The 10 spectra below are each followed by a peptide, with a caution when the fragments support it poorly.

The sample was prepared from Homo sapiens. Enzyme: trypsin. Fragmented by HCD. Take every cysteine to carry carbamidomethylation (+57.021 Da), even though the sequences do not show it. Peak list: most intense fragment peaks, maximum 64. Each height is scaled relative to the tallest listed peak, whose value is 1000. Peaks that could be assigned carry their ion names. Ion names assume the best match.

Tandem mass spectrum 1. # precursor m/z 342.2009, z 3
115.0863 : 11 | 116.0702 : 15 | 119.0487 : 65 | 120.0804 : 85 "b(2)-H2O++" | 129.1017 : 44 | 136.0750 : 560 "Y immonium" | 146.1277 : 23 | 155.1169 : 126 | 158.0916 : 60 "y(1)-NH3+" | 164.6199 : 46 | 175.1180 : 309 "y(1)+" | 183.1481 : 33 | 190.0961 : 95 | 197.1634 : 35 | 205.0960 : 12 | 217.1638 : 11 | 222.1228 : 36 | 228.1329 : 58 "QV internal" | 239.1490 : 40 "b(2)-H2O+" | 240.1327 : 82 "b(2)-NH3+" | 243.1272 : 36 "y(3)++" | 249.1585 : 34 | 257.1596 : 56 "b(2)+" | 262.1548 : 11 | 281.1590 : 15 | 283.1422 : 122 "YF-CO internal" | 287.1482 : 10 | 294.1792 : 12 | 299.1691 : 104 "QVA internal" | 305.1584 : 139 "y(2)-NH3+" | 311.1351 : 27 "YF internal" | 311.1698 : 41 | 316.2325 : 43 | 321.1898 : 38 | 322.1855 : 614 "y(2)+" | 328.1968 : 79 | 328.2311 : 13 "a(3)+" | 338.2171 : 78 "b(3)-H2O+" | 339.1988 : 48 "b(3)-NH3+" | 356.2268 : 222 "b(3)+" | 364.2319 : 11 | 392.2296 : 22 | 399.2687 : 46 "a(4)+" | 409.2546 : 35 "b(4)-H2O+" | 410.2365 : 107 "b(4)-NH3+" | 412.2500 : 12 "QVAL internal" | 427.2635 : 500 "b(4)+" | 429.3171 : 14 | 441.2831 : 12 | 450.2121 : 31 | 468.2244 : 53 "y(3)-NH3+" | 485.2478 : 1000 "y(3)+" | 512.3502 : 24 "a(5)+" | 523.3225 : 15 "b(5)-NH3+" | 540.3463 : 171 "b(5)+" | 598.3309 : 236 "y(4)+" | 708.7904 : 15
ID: KQVALYFR, probability 99%
Calculated mass: 1023.5866 Da | Error: -5.5 ppm | Species: Homo sapiens

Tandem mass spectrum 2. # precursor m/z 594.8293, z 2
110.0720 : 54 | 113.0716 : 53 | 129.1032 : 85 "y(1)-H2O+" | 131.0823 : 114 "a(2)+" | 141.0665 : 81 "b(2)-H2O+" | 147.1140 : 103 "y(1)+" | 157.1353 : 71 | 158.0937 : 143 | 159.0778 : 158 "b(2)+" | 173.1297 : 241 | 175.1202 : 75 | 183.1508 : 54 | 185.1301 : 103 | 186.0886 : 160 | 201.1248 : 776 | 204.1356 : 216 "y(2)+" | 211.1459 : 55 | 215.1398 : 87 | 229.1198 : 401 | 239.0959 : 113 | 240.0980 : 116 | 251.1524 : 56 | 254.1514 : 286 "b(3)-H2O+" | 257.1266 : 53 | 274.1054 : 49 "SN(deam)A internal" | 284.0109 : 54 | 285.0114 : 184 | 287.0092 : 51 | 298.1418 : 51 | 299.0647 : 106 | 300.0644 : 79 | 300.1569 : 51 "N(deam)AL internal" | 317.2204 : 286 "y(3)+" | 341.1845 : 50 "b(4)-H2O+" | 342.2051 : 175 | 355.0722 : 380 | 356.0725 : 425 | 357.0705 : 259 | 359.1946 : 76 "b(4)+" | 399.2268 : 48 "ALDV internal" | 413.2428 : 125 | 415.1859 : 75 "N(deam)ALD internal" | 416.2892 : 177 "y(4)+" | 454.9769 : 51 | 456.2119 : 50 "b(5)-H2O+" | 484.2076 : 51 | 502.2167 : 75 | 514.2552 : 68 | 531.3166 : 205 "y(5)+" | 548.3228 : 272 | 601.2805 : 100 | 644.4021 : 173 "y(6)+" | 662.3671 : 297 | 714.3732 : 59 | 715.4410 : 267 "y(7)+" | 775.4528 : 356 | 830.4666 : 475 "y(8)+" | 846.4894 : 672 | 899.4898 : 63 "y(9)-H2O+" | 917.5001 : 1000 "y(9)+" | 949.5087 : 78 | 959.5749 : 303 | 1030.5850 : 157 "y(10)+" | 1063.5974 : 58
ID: ASLSN(deam)ALDVLGK, probability 99%
Calculated mass: 1187.6398 Da | Error: +3.6 ppm | Species: Homo sapiens

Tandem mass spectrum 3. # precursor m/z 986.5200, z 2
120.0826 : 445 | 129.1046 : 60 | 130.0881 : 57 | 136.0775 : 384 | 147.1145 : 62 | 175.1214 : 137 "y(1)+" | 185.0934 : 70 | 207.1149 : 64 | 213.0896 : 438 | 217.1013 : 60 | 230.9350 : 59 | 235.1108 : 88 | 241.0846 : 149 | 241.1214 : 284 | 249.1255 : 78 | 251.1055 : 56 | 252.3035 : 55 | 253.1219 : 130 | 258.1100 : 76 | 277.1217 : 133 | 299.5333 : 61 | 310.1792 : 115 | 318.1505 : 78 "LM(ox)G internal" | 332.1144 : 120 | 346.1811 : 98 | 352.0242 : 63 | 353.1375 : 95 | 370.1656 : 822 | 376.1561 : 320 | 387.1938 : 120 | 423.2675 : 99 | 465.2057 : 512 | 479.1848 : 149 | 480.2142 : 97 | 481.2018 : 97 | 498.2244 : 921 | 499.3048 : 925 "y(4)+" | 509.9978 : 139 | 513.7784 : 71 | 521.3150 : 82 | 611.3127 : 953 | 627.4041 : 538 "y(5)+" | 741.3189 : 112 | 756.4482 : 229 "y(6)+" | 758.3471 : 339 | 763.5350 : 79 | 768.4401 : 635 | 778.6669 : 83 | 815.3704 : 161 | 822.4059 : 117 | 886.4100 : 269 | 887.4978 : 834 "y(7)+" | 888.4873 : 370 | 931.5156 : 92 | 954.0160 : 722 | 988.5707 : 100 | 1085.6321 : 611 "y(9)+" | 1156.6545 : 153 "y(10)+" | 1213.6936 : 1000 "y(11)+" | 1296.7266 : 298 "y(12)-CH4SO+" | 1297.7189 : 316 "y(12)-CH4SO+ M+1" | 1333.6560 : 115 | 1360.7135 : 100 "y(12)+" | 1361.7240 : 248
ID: LQEQLM(ox)GAVVMEKPNIR, probability 90%
Calculated mass: 1971.0282 Da | Error: -1.4 ppm | Species: Homo sapiens

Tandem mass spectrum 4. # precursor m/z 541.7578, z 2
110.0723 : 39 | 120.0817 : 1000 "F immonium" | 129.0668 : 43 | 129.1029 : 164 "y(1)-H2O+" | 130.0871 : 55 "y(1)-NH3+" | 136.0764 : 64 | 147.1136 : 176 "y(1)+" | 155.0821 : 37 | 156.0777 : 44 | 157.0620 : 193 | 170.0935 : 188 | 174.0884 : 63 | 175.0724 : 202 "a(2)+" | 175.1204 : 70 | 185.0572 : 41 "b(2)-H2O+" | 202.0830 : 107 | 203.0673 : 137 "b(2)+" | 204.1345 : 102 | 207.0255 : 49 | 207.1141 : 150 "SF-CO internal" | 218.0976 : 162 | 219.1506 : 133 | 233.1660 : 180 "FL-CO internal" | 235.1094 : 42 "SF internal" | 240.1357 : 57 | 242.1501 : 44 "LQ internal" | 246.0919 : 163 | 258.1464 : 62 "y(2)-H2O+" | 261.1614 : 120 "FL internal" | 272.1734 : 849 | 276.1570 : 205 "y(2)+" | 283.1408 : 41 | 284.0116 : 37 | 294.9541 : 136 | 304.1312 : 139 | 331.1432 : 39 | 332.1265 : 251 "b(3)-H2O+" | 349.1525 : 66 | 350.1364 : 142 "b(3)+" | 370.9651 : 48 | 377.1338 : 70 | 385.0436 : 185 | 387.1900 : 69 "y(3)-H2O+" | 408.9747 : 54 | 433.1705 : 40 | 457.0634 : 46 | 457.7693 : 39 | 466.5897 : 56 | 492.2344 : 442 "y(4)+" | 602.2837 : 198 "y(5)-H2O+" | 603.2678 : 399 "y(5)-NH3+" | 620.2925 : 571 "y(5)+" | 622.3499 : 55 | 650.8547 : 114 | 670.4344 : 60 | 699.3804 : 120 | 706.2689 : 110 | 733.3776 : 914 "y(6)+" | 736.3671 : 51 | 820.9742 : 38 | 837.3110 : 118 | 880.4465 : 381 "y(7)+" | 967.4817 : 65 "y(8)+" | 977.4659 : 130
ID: N(deam)SFLQSEEK, probability 99%
Calculated mass: 1081.4928 Da | Error: +7.6 ppm | Species: Homo sapiens

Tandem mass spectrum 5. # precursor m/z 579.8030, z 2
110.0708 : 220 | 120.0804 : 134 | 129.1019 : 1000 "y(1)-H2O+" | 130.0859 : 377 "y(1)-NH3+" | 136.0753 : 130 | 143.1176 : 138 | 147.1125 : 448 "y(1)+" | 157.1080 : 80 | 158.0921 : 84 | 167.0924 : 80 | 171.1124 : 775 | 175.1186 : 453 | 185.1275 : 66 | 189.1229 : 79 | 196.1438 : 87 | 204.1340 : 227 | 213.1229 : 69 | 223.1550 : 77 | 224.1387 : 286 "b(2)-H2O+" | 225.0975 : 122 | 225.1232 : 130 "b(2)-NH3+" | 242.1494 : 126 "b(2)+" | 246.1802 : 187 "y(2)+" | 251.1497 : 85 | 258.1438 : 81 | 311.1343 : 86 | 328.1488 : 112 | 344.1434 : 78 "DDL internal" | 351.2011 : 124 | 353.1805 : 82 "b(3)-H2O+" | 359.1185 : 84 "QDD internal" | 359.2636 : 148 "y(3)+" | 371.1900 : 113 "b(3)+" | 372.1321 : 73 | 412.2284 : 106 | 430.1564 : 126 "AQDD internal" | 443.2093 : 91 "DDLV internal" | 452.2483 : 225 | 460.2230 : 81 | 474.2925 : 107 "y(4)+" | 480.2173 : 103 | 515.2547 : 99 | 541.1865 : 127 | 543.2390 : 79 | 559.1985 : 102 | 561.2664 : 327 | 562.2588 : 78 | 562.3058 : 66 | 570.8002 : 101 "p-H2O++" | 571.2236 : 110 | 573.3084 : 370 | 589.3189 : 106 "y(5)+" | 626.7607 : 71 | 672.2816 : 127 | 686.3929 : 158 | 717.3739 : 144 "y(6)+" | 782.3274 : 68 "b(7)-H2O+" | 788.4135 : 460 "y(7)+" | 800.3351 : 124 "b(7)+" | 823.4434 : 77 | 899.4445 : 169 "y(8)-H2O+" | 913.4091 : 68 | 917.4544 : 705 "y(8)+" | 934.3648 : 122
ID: (ac)-AKEAQDDLVK, probability 99%
Calculated mass: 1157.5928 Da | Error: -1.2 ppm | Species: Homo sapiens

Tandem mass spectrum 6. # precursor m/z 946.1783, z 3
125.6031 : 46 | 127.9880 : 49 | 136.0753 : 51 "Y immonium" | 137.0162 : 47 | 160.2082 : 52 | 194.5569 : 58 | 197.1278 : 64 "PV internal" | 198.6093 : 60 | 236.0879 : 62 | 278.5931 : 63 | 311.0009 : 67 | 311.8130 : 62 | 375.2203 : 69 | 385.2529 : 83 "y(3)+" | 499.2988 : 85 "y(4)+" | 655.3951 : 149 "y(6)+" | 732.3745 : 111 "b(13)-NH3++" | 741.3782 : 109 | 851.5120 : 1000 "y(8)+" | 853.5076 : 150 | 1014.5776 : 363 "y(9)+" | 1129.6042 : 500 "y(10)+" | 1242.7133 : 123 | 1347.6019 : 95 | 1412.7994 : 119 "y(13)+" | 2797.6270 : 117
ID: LVDNTIHQFQNLGLLDYPVGVNPLR isolated at M+1, probability 90%
Calculated mass: 2834.5079 Da | Species: Homo sapiens

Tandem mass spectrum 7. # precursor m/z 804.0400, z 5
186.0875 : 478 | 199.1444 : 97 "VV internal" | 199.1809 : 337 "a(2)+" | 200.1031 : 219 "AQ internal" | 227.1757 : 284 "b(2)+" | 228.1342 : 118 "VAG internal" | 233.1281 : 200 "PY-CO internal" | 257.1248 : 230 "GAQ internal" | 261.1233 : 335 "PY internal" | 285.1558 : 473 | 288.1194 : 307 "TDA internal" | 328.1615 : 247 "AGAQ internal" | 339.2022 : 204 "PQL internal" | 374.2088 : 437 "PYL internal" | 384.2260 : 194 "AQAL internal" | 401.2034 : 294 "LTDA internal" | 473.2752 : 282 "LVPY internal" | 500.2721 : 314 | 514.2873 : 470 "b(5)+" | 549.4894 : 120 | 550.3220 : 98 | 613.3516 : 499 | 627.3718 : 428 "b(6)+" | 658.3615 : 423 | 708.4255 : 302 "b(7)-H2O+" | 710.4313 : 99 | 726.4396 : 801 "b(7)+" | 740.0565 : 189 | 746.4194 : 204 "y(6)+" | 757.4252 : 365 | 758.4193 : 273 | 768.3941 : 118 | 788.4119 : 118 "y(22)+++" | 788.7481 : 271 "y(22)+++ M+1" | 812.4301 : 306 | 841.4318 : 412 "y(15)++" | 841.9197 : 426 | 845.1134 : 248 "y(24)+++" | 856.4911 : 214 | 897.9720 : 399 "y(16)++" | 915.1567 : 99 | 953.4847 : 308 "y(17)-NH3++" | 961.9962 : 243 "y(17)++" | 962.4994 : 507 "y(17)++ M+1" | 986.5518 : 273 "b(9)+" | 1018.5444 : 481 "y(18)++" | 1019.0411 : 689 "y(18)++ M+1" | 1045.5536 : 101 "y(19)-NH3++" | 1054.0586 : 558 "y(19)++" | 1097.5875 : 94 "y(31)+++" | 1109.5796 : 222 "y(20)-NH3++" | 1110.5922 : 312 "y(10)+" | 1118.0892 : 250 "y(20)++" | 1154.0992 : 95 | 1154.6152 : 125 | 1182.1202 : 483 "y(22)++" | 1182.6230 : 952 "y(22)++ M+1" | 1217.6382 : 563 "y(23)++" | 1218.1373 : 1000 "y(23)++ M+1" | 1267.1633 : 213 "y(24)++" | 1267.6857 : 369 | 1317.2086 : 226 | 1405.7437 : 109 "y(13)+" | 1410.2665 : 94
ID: ILTDALVPYLVGQ(deam)VVAGAQALQLFESHAGHLGPQLFNK, probability 65%; alternatively ILTDALVPYLVGQVVAGAQALQLFESHAGHLGPQLFNK isolated at M+1, probability 10%; alternatively ILTDALVPYLVGQVVAGAQ(deam)ALQLFESHAGHLGPQLFNK, probability 10%
Species: Homo sapiens

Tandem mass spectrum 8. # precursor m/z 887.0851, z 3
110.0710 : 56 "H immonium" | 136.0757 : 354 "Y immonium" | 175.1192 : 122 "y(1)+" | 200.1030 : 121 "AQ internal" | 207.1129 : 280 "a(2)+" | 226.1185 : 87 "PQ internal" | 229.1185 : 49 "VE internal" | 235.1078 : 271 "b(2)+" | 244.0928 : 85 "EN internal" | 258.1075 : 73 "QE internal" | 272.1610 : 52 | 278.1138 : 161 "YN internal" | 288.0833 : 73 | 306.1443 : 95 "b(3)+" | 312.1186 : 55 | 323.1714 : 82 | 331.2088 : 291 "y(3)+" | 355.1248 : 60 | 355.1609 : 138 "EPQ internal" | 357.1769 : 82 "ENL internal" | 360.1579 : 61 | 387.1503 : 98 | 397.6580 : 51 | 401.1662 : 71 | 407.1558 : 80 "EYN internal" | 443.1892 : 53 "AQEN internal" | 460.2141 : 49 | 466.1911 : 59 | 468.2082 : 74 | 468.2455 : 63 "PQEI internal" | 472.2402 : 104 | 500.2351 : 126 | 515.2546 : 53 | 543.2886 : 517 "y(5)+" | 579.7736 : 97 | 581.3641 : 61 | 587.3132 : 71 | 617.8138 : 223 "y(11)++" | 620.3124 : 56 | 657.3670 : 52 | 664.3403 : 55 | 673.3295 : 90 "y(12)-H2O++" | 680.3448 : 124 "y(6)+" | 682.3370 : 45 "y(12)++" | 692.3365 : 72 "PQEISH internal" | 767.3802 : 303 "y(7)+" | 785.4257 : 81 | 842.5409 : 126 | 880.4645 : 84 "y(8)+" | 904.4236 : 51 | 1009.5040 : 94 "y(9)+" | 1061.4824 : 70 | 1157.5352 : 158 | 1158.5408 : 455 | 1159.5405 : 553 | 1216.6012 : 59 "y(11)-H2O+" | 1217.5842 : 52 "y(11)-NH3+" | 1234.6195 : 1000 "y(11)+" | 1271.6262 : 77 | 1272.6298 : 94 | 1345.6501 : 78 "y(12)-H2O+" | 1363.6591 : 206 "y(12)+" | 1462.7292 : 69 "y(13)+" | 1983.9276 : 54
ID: YAAQENLEYNVEPQEISHPDVGR isolated at M+1, probability 75%; alternatively YAAQEN(deam)LEYNVEPQEISHPDVGR, probability 5%; alternatively other, probability 20%

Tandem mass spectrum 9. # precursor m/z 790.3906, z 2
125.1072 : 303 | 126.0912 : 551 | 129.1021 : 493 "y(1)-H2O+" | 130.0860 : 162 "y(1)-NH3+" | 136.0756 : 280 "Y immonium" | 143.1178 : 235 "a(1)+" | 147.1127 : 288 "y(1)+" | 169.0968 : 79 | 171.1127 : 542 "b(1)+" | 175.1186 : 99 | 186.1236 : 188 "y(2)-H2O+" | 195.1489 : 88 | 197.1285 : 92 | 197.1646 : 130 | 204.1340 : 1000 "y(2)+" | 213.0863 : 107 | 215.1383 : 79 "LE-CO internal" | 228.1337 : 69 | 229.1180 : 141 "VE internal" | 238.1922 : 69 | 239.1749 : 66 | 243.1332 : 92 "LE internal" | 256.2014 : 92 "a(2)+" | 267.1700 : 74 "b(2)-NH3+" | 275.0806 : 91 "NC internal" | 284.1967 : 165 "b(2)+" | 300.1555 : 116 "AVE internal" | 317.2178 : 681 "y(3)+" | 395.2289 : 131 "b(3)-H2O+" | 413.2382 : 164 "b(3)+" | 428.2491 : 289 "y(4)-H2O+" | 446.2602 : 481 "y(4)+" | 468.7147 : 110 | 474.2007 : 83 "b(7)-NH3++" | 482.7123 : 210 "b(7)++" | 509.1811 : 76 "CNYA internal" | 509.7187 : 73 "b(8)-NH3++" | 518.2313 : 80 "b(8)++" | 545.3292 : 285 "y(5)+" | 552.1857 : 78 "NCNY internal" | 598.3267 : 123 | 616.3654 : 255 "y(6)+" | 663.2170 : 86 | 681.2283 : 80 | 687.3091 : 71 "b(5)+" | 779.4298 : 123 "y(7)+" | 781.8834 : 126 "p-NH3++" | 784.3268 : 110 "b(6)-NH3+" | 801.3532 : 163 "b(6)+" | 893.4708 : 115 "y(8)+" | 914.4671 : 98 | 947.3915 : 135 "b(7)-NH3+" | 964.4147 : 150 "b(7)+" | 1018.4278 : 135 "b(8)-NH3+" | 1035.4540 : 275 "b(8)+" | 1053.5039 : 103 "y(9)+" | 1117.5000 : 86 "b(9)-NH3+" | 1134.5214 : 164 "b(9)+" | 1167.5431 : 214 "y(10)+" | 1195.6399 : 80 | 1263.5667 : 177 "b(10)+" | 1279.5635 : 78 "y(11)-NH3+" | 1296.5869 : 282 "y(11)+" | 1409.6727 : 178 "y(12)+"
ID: (ac)-KLENCNYAVELGK, probability 50%; alternatively (ac)-KIENCNYAVELGK, probability 50%
The I/L forms fit the peaks equally well.

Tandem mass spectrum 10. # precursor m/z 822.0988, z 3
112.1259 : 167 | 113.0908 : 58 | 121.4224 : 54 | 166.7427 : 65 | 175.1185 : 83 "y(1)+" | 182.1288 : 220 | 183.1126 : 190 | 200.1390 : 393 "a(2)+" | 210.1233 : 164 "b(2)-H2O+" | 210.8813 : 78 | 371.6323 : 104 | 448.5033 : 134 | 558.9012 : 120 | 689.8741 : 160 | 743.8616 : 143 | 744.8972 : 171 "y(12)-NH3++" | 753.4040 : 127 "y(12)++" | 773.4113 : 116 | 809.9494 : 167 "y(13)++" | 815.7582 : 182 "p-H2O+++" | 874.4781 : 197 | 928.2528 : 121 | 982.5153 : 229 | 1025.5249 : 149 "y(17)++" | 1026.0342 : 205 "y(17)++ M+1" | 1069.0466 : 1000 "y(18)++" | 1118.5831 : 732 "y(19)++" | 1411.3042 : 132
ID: QVVSSSEQLQSYQAEIIELRR isolated at M+1, probability 90%
Calculated mass: 2462.2765 Da